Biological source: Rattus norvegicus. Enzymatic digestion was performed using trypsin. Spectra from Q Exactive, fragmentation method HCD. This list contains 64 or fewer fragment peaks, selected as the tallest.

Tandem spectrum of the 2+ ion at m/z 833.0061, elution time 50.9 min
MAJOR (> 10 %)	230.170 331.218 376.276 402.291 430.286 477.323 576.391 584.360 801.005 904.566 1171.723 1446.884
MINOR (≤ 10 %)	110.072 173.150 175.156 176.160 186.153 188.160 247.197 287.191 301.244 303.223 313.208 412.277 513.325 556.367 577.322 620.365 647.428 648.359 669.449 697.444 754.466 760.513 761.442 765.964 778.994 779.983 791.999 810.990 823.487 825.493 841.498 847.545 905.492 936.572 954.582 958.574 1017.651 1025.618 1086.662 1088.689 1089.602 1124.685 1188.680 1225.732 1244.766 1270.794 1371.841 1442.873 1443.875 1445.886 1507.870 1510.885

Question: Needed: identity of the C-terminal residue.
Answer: That is lysine (K).

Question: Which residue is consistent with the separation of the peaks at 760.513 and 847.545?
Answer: They sit 87.032 apart, and that matches serine (S) (residue mass 87.032).

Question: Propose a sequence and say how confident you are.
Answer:
1) (+229.16)-TVM(+15.99)ALGSLAVTK(+229.16)	99%

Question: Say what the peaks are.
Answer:
y(1): 376.276
y(2): 477.323
y(3): 576.391
y(4): 647.428
y(5): 760.513
y(6): 847.545
y(7): 904.566
y(8): 1017.651
y(9): 1088.689
b(1): 331.218
b(2): 430.286
b(3): 577.322
b(4): 648.359
b(5): 761.442
b(7): 905.492
b(10): 1188.680
y(10)-CH4SO: 1171.723
y(11)-CH4SO: 1270.794
b(2)-H2O: 412.277
b(3)-CH4SO: 513.325
b(4)-CH4SO: 584.360
b(5)-CH4SO: 697.444
b(6)-CH4SO: 754.466
b(7)-CH4SO: 841.498
b(8)-CH4SO: 954.582
b(9)-CH4SO: 1025.618
b(10)-CH4SO: 1124.685
b(11)-CH4SO: 1225.732
a(1): 303.223
a(2): 402.291
a(4): 620.365
precursor-CH4SO(2+): 801.005
whole tag: 230.170